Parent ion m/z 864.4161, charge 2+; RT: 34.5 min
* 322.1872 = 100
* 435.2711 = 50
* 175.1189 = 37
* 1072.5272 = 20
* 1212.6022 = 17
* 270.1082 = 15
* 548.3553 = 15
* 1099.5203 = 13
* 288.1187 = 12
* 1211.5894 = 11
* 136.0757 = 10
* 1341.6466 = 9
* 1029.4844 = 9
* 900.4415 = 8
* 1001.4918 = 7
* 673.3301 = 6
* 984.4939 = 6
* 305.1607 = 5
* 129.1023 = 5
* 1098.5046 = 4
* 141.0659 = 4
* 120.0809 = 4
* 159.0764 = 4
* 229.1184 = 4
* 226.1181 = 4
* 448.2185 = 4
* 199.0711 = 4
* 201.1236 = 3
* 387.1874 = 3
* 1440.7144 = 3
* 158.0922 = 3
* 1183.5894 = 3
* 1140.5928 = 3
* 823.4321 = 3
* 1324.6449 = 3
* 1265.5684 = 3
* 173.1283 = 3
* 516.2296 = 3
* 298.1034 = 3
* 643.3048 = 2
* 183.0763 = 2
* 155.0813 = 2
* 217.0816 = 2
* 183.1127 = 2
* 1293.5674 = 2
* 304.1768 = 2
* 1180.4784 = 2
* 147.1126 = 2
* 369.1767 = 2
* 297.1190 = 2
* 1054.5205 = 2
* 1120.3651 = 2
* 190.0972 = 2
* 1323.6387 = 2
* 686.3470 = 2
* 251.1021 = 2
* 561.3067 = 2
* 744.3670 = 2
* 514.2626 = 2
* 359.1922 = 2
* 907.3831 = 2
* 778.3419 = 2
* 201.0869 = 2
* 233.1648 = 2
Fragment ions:
120.0809,F immonium
141.0659,b2-H2O
158.0922,y1-NH3
159.0764,b2
175.1189,y1
199.0711,internal SE-H2O
201.1236,internal EV-CO
217.0816,internal SE
229.1184,internal EV
270.1082,b3-H2O
288.1187,b3
304.1768,y2-H2O
305.1607,y2-NH3
322.1872,y2
359.1922,a4
369.1767,b4-H2O
387.1874,b4
435.2711,y3
514.2626,internal EIDR
516.2296,b5
548.3553,y4
900.4415,b8
984.4939,y7
1001.4918,a9
1029.4844,b9
1099.5203,y8
1180.4784,b10
1212.6022,y9
1265.5684,a11
1293.5674,b11
1323.6387,y10-H2O
1324.6449,y10-H2O 13C
1341.6466,y10
1440.7144,y11
Interpretation: ASEVEIDREC[Trioxidation]LIFR 90%
Chemical formula: C72H118N20O27S
Error: -1.1 ppm
Explained intensity: 76%
Protein match: Glutamine amidotransferase of anthranilate synthase (Cthe_0874, A3DDS9)
Protein positions: 107-120
Neutral mass: 1726.818 Da

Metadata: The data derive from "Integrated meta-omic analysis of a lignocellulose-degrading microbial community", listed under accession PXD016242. Conditions of this sample: organism: SEM1b microbial consortium (Ruminiclostridium thermocellum, Coprothermobacter proteolyticus, Methanothermobacter thermautotrophicus and others); material: cells from culture; medium: spruce cellulose medium; time: 13 h. For digestion, trypsin was used. Instrument: Q Exactive; fragmentation: HCD.